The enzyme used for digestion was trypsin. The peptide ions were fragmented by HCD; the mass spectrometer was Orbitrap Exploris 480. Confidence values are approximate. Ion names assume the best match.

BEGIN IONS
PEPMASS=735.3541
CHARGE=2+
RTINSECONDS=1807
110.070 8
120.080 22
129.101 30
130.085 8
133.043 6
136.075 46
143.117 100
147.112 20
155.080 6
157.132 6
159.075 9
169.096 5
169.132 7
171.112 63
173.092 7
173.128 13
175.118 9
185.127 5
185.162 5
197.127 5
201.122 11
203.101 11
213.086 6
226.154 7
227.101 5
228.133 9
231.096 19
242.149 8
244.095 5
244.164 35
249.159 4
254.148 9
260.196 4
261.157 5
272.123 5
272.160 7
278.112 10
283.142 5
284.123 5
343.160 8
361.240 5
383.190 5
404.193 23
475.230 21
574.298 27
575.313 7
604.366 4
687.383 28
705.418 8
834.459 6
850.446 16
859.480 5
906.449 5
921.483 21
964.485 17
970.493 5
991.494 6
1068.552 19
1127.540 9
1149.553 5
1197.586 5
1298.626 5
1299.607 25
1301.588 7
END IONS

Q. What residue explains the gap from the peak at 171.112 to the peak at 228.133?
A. The separation is 57.021, consistent with glycine (G) at residue mass 57.021.

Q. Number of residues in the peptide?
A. 13 amino acid residues.

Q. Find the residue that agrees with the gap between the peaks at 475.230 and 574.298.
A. The residue mass of valine (V) is 99.068, which matches the gap of 99.068.

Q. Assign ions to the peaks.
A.
147.112  y1
244.164  y2
404.193  y3
475.230  y4
574.298  y5
687.383  y6
850.446  y7
964.485  y8
1127.540  y9
1299.607  y11
171.112  b2
228.133  b3
343.160  b4
129.101  y1-18
130.085  y1-17
226.154  y2-18
143.117  a2
272.123  internal-VGD
278.112  internal-YN
133.043  imm. C(cam)
136.075  imm. Y

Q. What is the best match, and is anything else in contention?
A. AVGDYNYIVAC(cam)PK
Conf.: 0.99

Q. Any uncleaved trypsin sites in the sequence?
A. No missed cleavages.

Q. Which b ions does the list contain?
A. b2, b3 and b4.

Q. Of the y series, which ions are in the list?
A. y1, y2, y3, y4, y5, y6, y7, y8, y9 and y11.

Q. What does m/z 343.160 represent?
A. m/z 343.160: b4, the first 4 residues (AVGD), charge 1+.